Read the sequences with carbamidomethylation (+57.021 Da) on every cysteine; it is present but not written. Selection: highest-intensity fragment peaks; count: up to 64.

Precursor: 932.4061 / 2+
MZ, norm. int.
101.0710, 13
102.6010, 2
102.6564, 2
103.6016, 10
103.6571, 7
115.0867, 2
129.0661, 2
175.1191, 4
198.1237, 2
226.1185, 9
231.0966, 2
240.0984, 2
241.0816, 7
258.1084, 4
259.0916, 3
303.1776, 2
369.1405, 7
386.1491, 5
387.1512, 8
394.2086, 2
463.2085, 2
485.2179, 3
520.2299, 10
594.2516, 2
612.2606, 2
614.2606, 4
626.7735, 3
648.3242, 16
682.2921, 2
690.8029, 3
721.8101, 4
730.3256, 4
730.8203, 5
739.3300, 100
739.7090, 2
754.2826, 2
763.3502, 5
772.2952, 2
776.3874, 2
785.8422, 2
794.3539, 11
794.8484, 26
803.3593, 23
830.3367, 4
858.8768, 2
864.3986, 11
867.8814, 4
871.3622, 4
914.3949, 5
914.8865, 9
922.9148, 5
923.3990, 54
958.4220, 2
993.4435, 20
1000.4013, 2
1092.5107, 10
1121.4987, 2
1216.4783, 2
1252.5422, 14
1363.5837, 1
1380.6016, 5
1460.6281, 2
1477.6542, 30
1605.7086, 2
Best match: EEQPQCVETDKGCQR
P(correct): 99%
Theoretical neutral mass: 1862.7887 Da
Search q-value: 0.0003
Peak identities:
  175.1191 y1
  303.1776 y2
  463.2085 y3
  520.2299 y4
  648.3242 y5
  763.3502 y6
  864.3986 y7
  993.4435 y8
  1092.5107 y9
  1252.5422 y10
  626.7735 y10(2+)
  1380.6016 y11
  690.8029 y11(2+)
  1477.6542 y12
  739.3300 y12(2+)
  1605.7086 y13
  803.3593 y13(2+)
  867.8814 y14(2+)
  259.0916 b2
  387.1512 b3
  612.2606 b5
  772.2952 b6
  871.3622 b7
  1000.4013 b8
  1216.4783 b10
  1363.5837 y11-17
  682.2921 y11-17(2+)
  1460.6281 y12-17
  730.3256 y12-18(2+)
  730.8203 y12-17(2+)
  794.3539 y13-18(2+)
  794.8484 y13-17(2+)
  858.8768 y14-18(2+)
  241.0816 b2-18
  369.1405 b3-18
  594.2516 b5-18
  754.2826 b6-18
  231.0966 a2
  923.3990 p-18(2+)
  198.1237 internal QP-28
  226.1185 internal QP
  240.0984 internal EQ-18
  258.1084 internal EQ
  386.1491 internal PQC
  485.2179 internal PQCV
  614.2606 internal PQCVE
  101.0710 Q immonium

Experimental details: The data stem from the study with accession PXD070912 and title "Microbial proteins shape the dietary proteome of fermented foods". Sample details: material: tempeh; extract: SDS lysate, S-Trap tryptic peptides. The digestion used trypsin. The fragmentation method was HCD, and the measurements were made on Orbitrap Exploris 480.